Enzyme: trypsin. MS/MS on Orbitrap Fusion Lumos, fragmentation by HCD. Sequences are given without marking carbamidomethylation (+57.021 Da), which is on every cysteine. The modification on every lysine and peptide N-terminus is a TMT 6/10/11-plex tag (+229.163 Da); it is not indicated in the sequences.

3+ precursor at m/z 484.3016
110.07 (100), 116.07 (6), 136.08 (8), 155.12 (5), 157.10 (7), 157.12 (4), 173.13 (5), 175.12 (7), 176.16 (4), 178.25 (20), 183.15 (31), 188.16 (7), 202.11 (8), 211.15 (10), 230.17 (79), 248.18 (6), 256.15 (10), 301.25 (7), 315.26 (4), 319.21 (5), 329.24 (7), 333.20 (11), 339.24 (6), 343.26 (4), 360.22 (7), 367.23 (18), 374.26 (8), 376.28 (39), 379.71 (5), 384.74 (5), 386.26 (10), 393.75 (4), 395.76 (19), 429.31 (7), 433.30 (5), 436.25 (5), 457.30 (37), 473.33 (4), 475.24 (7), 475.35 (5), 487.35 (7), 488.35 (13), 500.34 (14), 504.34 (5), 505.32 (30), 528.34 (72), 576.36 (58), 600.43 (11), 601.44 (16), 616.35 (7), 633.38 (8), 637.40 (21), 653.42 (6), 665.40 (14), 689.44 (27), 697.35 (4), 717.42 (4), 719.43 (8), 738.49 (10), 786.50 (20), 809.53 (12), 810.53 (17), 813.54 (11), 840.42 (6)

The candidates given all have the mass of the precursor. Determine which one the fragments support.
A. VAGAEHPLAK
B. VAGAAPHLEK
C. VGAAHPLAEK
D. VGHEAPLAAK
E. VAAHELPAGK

C, namely VGAAHPLAEK. Ion matches (b and y): 4 for A, 5 for B, 12 for C, 3 for D and 4 for E.

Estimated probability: 99%
Ions assigned:
110.07	immonium H
183.15	internal-PL-28
211.15	internal-PL
230.17	whole tag
301.25	a1
329.24	b1
333.20	b5^2
376.28	y1
386.26	b2
393.75	y5^2
429.31	a3
457.30	b3
500.34	a4
505.32	y2
528.34	b4
576.36	y3
637.40	a5
665.40	b5
689.44	y4
786.50	y5